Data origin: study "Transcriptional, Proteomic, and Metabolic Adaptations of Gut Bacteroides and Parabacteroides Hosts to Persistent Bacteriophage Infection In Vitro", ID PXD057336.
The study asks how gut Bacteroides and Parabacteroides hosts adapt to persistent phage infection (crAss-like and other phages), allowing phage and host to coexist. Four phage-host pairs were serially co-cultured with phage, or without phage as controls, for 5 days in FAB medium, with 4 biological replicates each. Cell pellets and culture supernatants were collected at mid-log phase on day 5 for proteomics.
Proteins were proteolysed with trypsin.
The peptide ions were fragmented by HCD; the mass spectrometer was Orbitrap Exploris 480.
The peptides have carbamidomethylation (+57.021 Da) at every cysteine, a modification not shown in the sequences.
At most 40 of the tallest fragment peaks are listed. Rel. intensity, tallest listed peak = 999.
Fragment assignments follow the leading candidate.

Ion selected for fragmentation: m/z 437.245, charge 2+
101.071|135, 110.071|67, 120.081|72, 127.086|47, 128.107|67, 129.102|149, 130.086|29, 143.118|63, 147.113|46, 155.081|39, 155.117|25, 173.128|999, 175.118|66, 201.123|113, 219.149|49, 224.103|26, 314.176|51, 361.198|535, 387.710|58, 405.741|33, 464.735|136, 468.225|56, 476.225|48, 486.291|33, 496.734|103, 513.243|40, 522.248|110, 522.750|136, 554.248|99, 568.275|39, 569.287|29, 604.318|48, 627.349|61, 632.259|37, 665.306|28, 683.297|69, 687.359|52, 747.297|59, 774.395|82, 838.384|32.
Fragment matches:
147.113 y1 +K
627.349 y5
314.176 y5++
387.710 y6++ +F
513.243 b4
129.102 y1-H2O
130.086 y1-NH3
219.149 a2
110.071 imm H
120.081 imm F
Plausible peptides:
* VFHEITK (0.70)